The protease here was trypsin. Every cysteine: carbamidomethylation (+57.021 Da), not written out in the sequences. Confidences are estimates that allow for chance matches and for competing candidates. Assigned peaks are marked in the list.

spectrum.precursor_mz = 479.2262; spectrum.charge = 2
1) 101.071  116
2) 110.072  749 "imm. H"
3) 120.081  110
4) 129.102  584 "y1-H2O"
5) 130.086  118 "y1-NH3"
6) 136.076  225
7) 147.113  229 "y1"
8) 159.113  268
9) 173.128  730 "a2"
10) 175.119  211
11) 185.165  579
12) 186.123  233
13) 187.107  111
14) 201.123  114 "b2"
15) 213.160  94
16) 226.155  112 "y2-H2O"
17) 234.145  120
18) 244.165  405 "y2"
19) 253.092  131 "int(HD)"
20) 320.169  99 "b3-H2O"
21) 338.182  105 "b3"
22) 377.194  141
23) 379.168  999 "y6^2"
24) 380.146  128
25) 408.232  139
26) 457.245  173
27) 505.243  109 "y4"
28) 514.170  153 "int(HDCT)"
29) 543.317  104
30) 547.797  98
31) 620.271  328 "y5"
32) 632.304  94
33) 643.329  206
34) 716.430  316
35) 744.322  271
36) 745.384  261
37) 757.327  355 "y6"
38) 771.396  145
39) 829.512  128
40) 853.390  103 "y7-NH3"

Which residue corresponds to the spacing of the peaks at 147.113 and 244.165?
The spacing comes out at 97.052. That corresponds to proline (P), residue mass 97.053.

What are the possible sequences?
SLHDCTPK (confident, 99%)

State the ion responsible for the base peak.
m/z 379.168 represents y6^2, namely the last 6 residues (HDCTPK), charge 2+.

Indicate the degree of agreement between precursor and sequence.
By calculation the m/z is 479.2266, which means an error of -0.8 ppm.